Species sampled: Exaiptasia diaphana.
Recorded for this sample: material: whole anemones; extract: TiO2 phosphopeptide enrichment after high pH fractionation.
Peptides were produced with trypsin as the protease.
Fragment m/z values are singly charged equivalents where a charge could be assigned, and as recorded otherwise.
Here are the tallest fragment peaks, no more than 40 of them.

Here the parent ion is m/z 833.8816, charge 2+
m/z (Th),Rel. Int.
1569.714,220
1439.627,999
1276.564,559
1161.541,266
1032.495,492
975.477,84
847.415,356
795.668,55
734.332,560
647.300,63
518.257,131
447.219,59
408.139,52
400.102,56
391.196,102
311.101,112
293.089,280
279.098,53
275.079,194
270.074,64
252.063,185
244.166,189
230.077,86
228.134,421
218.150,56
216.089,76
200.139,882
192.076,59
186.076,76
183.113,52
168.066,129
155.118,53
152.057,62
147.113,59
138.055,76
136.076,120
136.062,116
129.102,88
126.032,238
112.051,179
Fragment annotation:
m/z 1439.63: y13+
m/z 200.14: a2+
m/z 734.33: y7+
m/z 1276.56: y12+
m/z 1032.50: y10+
m/z 228.13: b2+
m/z 847.42: y8+
m/z 1161.54: y11+
m/z 518.26: y5+
m/z 136.08: imm(Y)
m/z 391.20: b3+
m/z 129.10: y1-H2O+
m/z 230.08: internal ND
m/z 975.48: y9+
m/z 647.30: y6+
m/z 147.11: y1+
m/z 447.22: y4+
m/z 218.15: y2+
m/z 279.10: internal YD
m/z 408.14: internal YDE
Call: NIYDEGQISEANDAK
ID confidence: 0.99
Could also be: none
Chemical formula: C69H107N19O29
Calculated monoisotopic mass: 1665.7482 Da
Precursor mass error: +0.3 ppm
Bonds covered: 12 of 14
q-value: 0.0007
Protein: ATP synthase subunit alpha (A0A913X1G2)
Protein's organism: Exaiptasia diaphana
Order not fixed by the main ion series: N1-I2, N12-D13